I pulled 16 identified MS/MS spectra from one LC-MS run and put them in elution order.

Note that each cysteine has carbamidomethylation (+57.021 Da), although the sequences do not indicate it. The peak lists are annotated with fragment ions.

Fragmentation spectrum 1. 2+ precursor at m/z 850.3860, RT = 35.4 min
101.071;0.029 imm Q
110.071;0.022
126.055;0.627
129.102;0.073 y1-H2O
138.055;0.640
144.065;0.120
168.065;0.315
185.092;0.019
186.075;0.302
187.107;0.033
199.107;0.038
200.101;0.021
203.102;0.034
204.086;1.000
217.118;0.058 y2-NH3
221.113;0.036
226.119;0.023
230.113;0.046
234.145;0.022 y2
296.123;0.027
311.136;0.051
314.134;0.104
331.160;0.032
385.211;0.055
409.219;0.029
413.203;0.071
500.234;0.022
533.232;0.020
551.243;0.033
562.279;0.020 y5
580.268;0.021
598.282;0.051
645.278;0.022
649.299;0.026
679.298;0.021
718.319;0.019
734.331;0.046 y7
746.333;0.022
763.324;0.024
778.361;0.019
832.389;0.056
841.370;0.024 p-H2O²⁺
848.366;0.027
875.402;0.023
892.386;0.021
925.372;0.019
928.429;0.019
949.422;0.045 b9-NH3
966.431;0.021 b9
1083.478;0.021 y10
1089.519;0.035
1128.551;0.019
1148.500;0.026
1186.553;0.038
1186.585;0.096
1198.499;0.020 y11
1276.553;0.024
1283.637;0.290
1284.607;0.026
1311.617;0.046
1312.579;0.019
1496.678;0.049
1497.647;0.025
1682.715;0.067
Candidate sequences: {"GMGQKDSYVGDEAQSK": "strong"}
Molecular formula: C69H110N20O28S
Theoretical neutral mass: 1698.7519 Da
Precursor error: +3.3 ppm

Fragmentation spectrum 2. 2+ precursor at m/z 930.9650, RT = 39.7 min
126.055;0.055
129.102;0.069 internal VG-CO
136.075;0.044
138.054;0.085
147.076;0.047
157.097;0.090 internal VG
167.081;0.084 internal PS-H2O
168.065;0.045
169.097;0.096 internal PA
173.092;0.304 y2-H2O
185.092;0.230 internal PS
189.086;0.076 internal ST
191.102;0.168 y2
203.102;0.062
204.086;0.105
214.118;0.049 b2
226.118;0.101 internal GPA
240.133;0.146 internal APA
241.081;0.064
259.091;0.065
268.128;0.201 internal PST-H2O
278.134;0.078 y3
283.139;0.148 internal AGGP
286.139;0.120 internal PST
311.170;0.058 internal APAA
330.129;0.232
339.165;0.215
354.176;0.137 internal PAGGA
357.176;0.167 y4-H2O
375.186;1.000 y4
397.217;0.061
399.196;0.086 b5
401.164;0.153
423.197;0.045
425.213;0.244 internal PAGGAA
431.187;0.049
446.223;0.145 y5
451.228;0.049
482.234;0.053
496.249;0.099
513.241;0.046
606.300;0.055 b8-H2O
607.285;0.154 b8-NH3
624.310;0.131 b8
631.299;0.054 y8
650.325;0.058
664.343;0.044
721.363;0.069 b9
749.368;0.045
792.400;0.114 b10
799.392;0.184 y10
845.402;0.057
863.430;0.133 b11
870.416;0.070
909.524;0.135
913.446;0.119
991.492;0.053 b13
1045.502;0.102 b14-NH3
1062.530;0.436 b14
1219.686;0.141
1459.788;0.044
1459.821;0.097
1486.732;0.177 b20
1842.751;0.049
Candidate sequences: {"NVGAGGPAPAAGAAPAGGAAPSTA": "very strong"}
Molecular formula: C78H125N25O28
Theoretical neutral mass: 1859.9126 Da
Precursor error: +1.5 ppm
Species: Mus musculus

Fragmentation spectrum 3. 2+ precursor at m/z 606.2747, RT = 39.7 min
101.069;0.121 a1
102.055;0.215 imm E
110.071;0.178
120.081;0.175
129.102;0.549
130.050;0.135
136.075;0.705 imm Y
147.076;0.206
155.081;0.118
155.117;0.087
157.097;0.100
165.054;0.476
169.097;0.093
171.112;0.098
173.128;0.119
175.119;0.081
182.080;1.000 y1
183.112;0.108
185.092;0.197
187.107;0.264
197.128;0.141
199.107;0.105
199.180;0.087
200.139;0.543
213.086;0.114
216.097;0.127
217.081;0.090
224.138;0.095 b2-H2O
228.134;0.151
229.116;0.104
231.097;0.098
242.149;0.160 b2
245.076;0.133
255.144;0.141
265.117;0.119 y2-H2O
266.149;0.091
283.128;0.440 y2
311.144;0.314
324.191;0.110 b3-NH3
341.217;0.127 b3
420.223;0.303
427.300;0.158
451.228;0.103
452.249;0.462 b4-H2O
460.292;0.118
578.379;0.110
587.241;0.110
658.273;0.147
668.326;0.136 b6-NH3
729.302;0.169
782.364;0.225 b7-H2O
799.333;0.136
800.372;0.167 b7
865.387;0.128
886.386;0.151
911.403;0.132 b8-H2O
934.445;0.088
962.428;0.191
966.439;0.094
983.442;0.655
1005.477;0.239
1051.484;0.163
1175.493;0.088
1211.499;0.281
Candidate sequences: {"QLVENTDETY": "very strong"}
Molecular formula: C51H78N12O22
Theoretical neutral mass: 1210.5354 Da
Precursor error: -0.4 ppm

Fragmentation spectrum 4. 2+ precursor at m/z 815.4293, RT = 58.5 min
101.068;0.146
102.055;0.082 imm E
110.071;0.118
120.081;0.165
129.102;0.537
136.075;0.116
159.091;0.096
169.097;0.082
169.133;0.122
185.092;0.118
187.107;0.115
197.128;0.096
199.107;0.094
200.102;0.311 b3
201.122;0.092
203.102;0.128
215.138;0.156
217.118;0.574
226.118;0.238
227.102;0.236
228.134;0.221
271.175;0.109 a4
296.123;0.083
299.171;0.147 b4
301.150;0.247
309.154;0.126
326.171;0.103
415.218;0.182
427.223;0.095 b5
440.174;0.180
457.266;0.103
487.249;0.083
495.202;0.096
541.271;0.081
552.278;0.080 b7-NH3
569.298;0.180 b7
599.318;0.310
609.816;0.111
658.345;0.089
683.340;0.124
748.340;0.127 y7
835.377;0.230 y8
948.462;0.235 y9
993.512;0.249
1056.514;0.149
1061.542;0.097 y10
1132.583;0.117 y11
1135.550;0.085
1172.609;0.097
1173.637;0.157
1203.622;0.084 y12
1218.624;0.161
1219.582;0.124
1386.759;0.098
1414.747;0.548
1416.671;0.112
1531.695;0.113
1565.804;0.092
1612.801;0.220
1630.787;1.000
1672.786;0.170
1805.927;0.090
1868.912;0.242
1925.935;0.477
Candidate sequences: {"GAAVQAAILSGDKSENV": "strong"}
Molecular formula: C68H116N20O26
Theoretical neutral mass: 1628.8370 Da
Precursor error: +4.3 ppm
Species: Mus musculus

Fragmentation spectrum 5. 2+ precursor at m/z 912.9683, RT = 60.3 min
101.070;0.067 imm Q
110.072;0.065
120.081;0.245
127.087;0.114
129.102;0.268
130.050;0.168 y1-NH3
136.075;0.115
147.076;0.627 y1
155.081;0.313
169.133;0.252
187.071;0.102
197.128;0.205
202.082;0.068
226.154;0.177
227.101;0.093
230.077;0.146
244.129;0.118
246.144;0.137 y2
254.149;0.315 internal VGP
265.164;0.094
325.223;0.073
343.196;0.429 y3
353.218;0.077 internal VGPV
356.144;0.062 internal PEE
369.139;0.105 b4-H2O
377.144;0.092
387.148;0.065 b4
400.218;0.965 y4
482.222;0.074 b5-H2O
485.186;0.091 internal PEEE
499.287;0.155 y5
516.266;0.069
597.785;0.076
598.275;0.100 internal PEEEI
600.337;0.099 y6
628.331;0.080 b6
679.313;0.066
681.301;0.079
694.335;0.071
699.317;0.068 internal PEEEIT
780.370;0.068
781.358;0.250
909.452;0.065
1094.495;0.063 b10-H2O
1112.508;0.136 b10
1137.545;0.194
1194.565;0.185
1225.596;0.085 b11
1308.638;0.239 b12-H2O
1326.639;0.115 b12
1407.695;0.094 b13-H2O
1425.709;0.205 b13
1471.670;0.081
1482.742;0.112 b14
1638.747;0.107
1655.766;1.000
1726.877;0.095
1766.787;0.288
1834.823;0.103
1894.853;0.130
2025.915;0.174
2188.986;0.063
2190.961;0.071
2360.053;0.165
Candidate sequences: {"EAGELKPEEEITVGPVQ": "very strong"}
Molecular formula: C79H129N19O30
Theoretical neutral mass: 1823.9153 Da
Precursor error: +3.7 ppm
Species: Mus musculus

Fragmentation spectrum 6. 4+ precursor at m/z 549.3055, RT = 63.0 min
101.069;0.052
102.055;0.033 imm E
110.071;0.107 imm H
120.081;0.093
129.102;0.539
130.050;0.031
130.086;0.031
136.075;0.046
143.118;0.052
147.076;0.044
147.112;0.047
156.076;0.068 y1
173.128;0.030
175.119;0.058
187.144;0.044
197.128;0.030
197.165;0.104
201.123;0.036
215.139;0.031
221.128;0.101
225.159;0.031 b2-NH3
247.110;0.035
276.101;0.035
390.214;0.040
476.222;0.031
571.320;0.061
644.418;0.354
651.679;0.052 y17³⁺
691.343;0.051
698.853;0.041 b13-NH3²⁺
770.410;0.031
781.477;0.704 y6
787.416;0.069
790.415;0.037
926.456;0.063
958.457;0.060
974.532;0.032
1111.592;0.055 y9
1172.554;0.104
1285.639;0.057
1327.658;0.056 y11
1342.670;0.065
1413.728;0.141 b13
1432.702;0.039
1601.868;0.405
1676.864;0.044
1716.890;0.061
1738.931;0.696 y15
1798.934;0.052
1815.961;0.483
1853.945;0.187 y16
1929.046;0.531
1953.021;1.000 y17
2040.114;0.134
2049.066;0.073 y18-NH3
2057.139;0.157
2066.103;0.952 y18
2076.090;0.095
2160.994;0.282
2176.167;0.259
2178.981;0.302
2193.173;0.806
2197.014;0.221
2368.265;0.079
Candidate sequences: {"KIVDGRVVSETNDTRVLRH": "strong"}
Molecular formula: C92H160N32O30
Theoretical neutral mass: 2193.1978 Da
Precursor error: -2.2 ppm
Species: Mus musculus

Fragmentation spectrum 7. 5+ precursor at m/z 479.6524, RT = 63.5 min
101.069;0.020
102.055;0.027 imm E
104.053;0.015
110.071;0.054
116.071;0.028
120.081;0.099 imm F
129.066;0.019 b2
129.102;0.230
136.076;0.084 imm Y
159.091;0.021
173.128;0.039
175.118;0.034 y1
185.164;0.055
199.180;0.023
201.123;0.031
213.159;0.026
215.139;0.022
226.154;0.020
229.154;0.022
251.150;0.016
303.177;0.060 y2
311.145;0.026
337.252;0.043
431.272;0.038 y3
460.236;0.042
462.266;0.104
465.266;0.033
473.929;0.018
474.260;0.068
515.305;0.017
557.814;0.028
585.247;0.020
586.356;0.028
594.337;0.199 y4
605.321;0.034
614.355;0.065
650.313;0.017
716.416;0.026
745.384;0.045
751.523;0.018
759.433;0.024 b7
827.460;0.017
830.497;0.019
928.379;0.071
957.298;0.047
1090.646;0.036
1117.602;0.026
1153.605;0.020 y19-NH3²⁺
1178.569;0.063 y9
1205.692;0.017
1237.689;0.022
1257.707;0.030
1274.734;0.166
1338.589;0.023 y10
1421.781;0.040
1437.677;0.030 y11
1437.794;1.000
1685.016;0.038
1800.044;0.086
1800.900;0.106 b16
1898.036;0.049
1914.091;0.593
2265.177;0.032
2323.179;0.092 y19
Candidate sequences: {"AGFQRKAVVVCPKDEDYKQR": "very strong"}
Molecular formula: C104H168N32O31S
Theoretical neutral mass: 2393.2274 Da
Precursor error: -0.7 ppm
Species: Mus musculus

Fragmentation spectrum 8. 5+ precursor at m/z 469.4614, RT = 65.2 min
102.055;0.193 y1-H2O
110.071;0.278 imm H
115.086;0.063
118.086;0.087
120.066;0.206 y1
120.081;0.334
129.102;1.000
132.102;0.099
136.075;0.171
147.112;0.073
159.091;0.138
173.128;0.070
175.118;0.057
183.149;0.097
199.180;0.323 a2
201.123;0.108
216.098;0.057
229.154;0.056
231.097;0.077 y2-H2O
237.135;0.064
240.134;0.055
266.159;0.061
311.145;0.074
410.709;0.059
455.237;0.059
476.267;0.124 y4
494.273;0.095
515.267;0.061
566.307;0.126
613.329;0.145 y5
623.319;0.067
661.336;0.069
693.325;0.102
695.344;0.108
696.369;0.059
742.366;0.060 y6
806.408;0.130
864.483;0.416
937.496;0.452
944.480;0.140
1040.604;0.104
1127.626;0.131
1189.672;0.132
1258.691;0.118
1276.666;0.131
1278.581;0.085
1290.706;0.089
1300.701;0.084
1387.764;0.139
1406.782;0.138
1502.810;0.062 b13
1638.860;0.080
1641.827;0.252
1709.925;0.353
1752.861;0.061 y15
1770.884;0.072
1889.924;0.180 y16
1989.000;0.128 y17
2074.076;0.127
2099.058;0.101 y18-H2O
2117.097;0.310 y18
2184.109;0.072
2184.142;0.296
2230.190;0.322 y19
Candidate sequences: {"LIKVHLDKAQQNNVEHKVET": "strong"}
Molecular formula: C102H171N31O32
Theoretical neutral mass: 2342.2706 Da
Precursor error: -0.0 ppm
Species: Mus musculus

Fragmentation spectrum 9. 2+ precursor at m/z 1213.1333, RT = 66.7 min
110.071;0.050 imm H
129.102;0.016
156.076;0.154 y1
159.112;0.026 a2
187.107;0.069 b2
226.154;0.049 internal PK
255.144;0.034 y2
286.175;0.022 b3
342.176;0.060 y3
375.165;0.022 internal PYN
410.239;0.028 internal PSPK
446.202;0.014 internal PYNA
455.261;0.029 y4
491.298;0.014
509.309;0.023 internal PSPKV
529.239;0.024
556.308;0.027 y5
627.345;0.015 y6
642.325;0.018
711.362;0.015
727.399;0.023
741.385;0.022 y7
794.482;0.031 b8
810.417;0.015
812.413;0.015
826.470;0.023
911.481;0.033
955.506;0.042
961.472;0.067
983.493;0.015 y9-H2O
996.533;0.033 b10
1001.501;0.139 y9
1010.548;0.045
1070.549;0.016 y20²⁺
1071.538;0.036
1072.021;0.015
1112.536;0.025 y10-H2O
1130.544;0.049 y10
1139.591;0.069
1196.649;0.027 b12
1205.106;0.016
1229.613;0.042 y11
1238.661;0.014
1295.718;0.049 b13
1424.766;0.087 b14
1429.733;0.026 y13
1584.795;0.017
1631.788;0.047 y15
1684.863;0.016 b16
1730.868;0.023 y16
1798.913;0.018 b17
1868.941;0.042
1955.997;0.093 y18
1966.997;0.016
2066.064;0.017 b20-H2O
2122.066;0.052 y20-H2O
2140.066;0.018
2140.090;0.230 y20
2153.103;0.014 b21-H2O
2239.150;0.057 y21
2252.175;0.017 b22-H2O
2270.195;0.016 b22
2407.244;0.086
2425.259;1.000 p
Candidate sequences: {"SVVPSPKVSDTVVEPYNATLSVH": "very strong"}
Molecular formula: C108H173N27O36
Theoretical neutral mass: 2424.2537 Da
Precursor error: -0.7 ppm

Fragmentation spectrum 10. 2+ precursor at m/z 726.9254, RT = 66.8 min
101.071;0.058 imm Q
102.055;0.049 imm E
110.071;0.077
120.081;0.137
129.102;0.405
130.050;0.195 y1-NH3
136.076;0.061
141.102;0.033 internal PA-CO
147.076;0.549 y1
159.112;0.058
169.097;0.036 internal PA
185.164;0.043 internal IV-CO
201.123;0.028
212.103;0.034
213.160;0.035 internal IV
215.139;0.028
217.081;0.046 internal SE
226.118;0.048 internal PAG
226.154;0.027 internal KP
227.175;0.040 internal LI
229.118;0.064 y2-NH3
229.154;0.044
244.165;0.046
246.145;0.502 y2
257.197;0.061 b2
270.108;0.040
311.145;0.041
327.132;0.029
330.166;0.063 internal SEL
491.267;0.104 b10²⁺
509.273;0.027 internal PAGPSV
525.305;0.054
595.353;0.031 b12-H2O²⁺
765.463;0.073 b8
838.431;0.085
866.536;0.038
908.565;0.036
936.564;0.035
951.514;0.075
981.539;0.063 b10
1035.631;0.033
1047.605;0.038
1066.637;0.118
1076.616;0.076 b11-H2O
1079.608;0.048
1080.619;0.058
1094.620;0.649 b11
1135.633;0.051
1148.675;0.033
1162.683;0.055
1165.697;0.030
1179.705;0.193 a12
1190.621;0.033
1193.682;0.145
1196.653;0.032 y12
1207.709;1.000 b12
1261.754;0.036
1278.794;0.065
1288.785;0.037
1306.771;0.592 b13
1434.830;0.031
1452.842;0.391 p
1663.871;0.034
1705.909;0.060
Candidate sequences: {"KKPAGPSVSELIVQ": "strong"}
Molecular formula: C65H113N17O20
Theoretical neutral mass: 1451.8348 Da
Precursor error: +1.0 ppm
Species: Mus musculus

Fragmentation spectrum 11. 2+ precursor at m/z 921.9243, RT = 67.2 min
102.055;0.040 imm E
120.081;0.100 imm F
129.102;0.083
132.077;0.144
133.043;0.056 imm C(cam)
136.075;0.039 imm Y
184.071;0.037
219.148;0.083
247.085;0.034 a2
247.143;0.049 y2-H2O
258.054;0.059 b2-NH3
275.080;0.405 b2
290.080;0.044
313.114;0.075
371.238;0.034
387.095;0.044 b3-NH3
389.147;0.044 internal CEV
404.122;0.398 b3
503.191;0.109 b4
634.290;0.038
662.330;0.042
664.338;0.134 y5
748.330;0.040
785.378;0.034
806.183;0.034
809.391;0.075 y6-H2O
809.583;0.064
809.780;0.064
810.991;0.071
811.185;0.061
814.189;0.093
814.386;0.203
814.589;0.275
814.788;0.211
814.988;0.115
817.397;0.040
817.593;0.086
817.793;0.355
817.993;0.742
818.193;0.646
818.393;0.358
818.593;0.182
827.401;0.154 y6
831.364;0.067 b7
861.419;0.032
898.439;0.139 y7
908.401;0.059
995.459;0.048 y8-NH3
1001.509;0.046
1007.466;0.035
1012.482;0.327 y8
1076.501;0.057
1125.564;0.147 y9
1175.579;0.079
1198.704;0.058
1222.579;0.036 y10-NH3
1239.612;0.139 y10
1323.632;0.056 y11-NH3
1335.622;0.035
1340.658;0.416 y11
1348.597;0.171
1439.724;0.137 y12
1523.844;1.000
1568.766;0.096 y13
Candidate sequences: {"NCEVTNLNAYRENVF": "very strong"}
Molecular formula: C78H119N23O27S
Theoretical neutral mass: 1841.8366 Da
Precursor error: -1.4 ppm
Species: Mus musculus

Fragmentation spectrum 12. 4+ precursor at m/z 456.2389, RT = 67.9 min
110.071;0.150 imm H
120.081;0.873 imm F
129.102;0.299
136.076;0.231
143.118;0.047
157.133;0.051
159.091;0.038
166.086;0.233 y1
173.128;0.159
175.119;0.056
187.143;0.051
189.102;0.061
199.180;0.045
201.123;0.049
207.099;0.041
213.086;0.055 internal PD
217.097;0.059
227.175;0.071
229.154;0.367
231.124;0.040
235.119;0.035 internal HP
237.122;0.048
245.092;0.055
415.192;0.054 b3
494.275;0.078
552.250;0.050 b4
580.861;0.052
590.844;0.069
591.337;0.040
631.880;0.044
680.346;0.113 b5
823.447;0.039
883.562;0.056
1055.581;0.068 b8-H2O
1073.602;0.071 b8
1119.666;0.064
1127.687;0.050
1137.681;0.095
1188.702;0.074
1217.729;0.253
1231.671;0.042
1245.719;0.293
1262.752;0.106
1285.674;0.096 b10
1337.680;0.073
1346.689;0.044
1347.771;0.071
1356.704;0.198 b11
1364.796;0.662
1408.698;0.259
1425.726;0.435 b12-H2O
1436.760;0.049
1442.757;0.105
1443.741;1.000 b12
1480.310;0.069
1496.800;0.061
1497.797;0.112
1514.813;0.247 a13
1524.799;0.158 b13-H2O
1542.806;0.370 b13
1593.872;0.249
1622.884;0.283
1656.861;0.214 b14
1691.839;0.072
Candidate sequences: {"REEHKKKHPDASVNF": "very strong"}
Molecular formula: C79H124N26O24
Theoretical neutral mass: 1820.9282 Da
Precursor error: -0.9 ppm
Species: Mus musculus

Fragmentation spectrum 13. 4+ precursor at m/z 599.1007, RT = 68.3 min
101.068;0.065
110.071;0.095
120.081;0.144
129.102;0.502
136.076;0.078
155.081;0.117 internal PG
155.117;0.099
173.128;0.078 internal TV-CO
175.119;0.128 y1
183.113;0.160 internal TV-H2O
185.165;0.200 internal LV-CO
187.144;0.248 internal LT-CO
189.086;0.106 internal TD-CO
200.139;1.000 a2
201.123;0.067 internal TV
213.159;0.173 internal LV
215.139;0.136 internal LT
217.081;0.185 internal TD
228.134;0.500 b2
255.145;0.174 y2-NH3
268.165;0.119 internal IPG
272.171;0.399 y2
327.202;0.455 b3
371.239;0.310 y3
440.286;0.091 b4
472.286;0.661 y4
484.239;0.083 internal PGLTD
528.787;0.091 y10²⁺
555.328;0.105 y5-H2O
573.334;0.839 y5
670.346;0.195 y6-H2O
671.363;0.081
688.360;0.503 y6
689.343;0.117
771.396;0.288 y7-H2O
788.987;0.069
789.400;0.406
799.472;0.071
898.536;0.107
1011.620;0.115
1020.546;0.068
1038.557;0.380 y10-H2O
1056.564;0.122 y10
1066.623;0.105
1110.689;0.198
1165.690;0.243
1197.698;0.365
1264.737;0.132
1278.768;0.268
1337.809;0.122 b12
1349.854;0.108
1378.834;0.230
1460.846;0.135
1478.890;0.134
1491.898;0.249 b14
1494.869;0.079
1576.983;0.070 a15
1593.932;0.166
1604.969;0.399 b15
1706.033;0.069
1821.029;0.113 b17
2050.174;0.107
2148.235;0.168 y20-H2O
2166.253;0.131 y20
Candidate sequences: {"NLVIVKKGEKDIPGLTDTTVPR": "very strong"}
Molecular formula: C106H185N29O33
Theoretical neutral mass: 2392.3690 Da
Precursor error: +2.0 ppm
Species: Mus musculus

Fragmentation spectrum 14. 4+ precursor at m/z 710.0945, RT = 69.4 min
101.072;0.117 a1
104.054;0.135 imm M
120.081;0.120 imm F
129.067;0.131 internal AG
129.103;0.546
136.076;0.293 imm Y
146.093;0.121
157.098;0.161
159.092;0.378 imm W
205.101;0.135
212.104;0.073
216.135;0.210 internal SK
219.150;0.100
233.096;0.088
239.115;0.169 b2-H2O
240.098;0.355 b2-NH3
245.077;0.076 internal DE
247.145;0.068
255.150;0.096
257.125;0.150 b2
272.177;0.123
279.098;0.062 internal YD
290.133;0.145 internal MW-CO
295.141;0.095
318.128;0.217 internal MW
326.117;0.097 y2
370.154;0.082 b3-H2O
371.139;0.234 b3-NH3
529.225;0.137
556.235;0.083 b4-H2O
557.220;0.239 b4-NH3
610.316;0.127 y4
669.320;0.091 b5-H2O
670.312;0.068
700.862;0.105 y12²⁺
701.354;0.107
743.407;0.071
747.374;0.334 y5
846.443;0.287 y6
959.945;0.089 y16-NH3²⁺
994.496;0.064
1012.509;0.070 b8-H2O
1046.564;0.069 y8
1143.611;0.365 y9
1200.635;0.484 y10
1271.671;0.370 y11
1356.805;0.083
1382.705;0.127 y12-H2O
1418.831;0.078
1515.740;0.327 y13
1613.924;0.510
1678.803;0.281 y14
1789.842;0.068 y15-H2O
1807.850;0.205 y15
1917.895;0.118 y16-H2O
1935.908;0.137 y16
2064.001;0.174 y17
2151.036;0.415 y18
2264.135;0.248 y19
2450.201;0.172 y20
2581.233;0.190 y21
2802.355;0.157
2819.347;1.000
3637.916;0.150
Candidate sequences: {"QQMWISKQEYDEAGPSIVHRKCF": "very strong"}
Molecular formula: C125H189N35O37S2
Theoretical neutral mass: 2836.3425 Da
Precursor error: +2.2 ppm

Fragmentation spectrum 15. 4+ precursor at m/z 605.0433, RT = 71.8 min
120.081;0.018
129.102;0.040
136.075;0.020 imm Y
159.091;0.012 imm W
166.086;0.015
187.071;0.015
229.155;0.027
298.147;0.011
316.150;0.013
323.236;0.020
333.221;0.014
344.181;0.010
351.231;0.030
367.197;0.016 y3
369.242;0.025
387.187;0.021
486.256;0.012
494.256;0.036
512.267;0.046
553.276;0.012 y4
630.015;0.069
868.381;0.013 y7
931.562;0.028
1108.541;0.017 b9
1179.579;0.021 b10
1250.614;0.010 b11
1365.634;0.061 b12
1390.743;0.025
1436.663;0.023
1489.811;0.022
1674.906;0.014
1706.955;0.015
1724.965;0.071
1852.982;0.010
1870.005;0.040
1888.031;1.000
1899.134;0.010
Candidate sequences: {"YEKRMATEVAADALGEEWKGY": "strong"}
Molecular formula: C107H161N27O35S
Theoretical neutral mass: 2416.1369 Da
Precursor error: +3.0 ppm
Species: Mus musculus

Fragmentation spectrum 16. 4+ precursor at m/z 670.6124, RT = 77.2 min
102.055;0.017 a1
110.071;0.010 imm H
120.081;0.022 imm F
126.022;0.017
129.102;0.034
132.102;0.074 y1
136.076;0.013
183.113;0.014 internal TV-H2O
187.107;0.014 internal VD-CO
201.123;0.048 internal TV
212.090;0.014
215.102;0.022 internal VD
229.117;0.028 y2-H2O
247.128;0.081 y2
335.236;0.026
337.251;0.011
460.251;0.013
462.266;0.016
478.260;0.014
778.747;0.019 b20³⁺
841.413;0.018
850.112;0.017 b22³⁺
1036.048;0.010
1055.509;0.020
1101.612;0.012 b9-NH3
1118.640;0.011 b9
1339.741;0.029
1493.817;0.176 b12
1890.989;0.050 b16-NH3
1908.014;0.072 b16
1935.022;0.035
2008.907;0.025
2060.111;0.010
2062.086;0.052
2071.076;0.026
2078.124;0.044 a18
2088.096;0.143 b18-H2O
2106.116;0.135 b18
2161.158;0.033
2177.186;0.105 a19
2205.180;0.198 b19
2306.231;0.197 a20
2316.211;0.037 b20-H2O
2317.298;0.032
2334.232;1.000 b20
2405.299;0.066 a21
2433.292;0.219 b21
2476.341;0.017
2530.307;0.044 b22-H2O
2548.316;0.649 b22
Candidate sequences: {"[+42.0106]-SILRIHAREIFDSRGNPTVEVDL": "strong"}
Molecular formula: C117H191N35O37
Theoretical neutral mass: 2678.4140 Da
Precursor error: +2.4 ppm

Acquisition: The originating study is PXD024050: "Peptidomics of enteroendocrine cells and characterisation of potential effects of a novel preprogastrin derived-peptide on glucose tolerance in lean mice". Organism: Mus musculus. The spectra come from peptides that were not subjected to protease digestion. Data were collected on Q Exactive.